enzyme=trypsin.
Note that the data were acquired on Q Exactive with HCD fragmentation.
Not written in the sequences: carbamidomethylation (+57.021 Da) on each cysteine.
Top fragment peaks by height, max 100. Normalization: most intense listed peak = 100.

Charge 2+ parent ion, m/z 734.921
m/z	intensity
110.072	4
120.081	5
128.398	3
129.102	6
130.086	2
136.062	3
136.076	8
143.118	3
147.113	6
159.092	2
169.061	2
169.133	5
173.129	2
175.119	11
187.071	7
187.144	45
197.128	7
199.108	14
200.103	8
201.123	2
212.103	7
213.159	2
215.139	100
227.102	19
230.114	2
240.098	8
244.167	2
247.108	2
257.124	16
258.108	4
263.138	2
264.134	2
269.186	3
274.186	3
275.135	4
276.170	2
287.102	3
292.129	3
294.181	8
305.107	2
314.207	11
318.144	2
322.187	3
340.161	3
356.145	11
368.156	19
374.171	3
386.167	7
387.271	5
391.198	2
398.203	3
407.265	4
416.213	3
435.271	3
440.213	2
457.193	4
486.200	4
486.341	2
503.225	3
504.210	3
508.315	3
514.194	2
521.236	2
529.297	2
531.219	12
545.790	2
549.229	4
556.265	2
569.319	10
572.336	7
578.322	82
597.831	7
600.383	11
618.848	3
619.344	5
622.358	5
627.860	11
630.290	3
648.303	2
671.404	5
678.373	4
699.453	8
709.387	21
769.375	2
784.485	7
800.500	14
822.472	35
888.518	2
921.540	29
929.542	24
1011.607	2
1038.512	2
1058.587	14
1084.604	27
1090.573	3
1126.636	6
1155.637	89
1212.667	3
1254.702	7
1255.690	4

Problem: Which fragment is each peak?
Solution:
215.139,b2
1155.637,y10
578.322,y10++
187.144,a2
929.542,y8
227.102,internal-PE
1058.587,y9
199.108,internal-PE-CO
800.500,y7
356.145,internal-PEE
175.119,y1
627.860,y11++
314.207,b3
600.383,y5
569.319,y10-H2O++
699.453,y6
1254.702,y11
197.128,b2-H2O
387.271,y3
619.344,y11-NH3++
457.193,internal-PEET
618.848,y11-H2O++
274.186,y2
556.265,internal-PEETV
486.341,y4
173.129,internal-TV-CO
201.123,internal-TV
213.159,internal-LV

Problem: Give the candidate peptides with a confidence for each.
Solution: TLVPEETVNVLVR
Reliability: 0.99
Likely also present: EGAQYVLSNTLFK, 2+, precursor 735.39. Ions: y1 147.113, b2 187.071, b3 258.108, y2 294.181, b4 386.167, y3 407.265, y4 508.315, b5 549.229, y5 622.358, b6 648.303, y6 709.387, y7 822.472, y8 921.540, y9 1084.604, y10 1212.667